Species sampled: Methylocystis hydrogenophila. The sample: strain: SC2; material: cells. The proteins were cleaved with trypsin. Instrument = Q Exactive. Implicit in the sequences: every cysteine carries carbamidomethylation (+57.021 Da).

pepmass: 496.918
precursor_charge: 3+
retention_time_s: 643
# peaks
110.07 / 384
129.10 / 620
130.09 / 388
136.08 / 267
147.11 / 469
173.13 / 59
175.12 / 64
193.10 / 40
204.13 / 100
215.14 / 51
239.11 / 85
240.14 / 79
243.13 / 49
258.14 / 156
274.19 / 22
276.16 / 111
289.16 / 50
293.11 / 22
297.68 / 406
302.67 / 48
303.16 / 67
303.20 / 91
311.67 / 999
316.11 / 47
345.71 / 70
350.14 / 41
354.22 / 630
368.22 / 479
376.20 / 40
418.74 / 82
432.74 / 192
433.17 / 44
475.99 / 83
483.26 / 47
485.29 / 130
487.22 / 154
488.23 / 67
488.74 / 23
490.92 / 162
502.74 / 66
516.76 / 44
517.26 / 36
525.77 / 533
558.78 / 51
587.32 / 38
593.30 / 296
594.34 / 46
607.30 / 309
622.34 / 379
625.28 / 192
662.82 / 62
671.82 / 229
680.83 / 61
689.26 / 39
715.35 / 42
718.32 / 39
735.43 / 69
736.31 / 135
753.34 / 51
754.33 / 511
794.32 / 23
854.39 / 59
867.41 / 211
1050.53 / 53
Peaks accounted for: y(1) +K 147.11, y(2) +E 276.16, y(5) +EGY 625.28, y(6) +E 754.33, y(7) +I 867.41, y(8) 2+ +H 502.74, b(5) 622.34, b(5) 2+ 311.67, b(6) +I 735.43, b(6) 2+ 368.22, b(7) 2+ +E 432.74, b(9) +EG 1050.53, b(9) 2+ 525.77, b(10) 2+ +Y 607.30, b(11) 2+ +E 671.82, y(1)-H2O 129.10, y(1)-NH3 130.09, y(2)-H2O 258.14, y(6)-H2O 736.31, b(5)-H2O 2+ 302.67, b(5)-NH3 2+ 303.16, b(8)-NH3 2+ 488.74, b(9)-H2O 2+ 516.76, b(9)-NH3 2+ 517.26, b(11)-H2O 2+ 662.82, p-H2O 3+ 490.92, internal IE-CO 215.14, internal IE 243.13, internal YE 293.11, internal EEG 316.11, internal EGY 350.14, Imm-H 110.07, Imm-Y 136.08
Proposed sequence: RKAEHIEEGYEK [0.99]
Modifications: none | Intensity explained: 71% | Bonds covered: 7 of 11 | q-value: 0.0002 | Order not shown by the fragments: R1-E4, E8-G9